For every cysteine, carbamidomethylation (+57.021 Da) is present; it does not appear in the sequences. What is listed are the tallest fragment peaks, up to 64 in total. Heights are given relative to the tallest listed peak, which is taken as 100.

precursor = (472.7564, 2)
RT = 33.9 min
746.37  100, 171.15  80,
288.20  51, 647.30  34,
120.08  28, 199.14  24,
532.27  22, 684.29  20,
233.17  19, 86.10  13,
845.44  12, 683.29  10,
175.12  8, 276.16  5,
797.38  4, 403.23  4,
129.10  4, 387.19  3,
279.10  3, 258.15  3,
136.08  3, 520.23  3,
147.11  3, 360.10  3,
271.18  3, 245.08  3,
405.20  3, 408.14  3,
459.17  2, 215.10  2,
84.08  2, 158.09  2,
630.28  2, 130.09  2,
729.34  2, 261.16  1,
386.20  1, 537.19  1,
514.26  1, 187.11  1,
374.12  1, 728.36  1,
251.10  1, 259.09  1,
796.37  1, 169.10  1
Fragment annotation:
- 175.12: y(1)
- 288.20: y(2)
- 403.23: y(3)
- 532.27: y(4)
- 647.30: y(5)
- 746.37: y(6)
- 845.44: y(7)
- 199.14: b(2)
- 158.09: y(1)-NH3
- 271.18: y(2)-NH3
- 386.20: y(3)-NH3
- 514.26: y(4)-H2O
- 630.28: y(5)-NH3
- 728.36: y(6)-H2O
- 729.34: y(6)-NH3
- 171.15: a(2)
- 187.11: int(VD-CO)
- 215.10: int(VD)
- 245.08: int(DE)
- 360.10: int(DED)
- 459.17: int(VDED)
- 86.10: Imm-L/I
Candidate peptides: {"VVVDEDLR": "99%"}
Elemental formula: C40H69N11O15; Monoisotopic mass: 943.4975 Da; Error: +0.8 ppm; Intensity explained: 75%; From protein: SLH domain-containing protein (KIW84_012805, A0A9D5BIE7); Species: Pisum sativum; Precursor neutral mass: 943.498 Da; Order not fixed by the main ion series: none
Probable second peptide in the scan: FIYDEEK/2 at m/z 472.22, with y(1) 147.11, b(2) 261.16, y(2) 276.16, y(3) 405.20, y(4) 520.23, y(5) 683.29, y(6) 796.37

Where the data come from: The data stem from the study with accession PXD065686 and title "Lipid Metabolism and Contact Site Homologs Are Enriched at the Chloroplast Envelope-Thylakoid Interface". The sample derives from Lathyrus oleraceus. Sample conditions: material: chloroplast membrane fraction; extract: sucrose gradient membrane fraction, in-gel tryptic digest. The proteins were cleaved with trypsin. Instrument | Orbitrap Eclipse.